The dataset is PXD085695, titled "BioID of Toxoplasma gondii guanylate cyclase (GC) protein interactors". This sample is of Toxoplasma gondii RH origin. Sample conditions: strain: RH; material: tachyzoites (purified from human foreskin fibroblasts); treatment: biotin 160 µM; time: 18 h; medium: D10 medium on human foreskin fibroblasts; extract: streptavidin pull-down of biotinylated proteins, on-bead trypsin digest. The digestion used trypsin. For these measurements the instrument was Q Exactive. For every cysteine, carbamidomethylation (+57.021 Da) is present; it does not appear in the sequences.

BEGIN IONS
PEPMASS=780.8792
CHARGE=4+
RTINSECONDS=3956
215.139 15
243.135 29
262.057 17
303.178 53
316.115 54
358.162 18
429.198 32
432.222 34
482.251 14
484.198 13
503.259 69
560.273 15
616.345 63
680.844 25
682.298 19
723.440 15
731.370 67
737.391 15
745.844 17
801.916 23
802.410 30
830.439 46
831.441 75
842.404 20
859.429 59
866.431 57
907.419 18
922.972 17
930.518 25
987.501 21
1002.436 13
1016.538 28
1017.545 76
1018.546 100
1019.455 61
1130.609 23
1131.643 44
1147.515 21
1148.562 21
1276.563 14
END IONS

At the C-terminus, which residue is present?
Residue: arginine (R).

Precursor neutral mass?
3119.488 Da, from (m/z − 1.00728) × 4.

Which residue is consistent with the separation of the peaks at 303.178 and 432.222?
Here the gap is 129.044, a match for glutamate (E) with its residue mass of 129.043.

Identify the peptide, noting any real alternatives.
LKPNRNPPCAPDIEELEQCQDLAEQR
Reliability: very high, 99%

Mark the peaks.
303.178 y2 +QR, 432.222 y3 +E, 503.259 y4 +A, 616.345 y5 +L, 731.370 y6 +D, 859.429 y7 +Q, 1019.455 y8 +C, 1147.515 y9 +Q, 1276.563 y10 +E, 680.844 b12(2+), 737.391 b13(2+) +I, 801.916 b14(2+) +E, 866.431 b15(2+) +E, 922.972 b16(2+) +L, 987.501 b17(2+) +E, 842.404 y7-NH3, 1002.436 y8-NH3, 215.139 int. IE-CO, 243.135 int. IE, 358.162 int. DIE, 482.251 int. PNRN
Looks chimeric with: ADELLSVGQQDAALK [z=2] - 316.115 b3, 429.198 b4, 830.439 y8, 1016.538 y10